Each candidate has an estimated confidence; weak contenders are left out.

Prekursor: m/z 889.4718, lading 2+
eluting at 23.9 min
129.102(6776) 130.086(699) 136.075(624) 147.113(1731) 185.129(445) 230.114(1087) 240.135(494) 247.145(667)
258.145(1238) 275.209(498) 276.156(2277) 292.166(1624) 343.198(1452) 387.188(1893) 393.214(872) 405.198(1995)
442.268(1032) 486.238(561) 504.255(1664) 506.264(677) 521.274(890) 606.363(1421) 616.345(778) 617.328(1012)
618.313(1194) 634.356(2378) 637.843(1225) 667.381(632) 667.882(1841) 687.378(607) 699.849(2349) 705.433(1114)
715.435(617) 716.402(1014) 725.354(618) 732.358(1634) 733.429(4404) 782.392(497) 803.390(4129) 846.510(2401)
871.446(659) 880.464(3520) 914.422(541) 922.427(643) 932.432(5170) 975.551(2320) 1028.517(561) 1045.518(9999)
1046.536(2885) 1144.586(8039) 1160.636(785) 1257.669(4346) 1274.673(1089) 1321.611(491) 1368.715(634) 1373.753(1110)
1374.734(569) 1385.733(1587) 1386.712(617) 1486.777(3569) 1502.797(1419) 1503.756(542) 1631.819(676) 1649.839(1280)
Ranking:
1. KYTQLVLEANNVEEK	99%
Modified residues: none | Matched intensity: 84% | Bonds covered: 14 of 14 | Neutral mass: 1776.929 Da
Labelled peaks: 147.113 y1, 276.156 y2, 405.198 y3, 618.313 y5, 732.358 y6, 803.390 y7, 932.432 y8, 1045.518 y9, 1144.586 y10, 1257.669 y11, 1385.733 y12, 1486.777 y13, 1649.839 y14, 292.166 b2, 393.214 b3, 521.274 b4, 634.356 b5, 733.429 b6, 846.510 b7, 975.551 b8, 1160.636 b10, 1274.673 b11, 637.843 b11(2+), 1373.753 b12, 687.378 b12(2+), 1502.797 b13, 1631.819 b14, 129.102 y1-18, 130.086 y1-17, 258.145 y2-18, 387.188 y3-18, 914.422 y8-18, 1368.715 y12-17, 616.345 b5-18, 617.328 b5-17, 716.402 b6-17, 606.363 a5, 705.433 a6, 880.464 precursor-18(2+), 230.114 int(TQ), 343.198 int(TQL), 442.268 int(TQLV), 506.264 int(YTQL), 136.075 imm. Y

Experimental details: Organisms in this study: Cellulophaga lytica and Pseudosulfitobacter pseudonitzschiae. Experimental condition: material: cells from agar colonies; medium: RMAR agar (1.2% agar). Proteins were digested with trypsin. Note that the data were acquired on Orbitrap Exploris 480 with HCD fragmentation.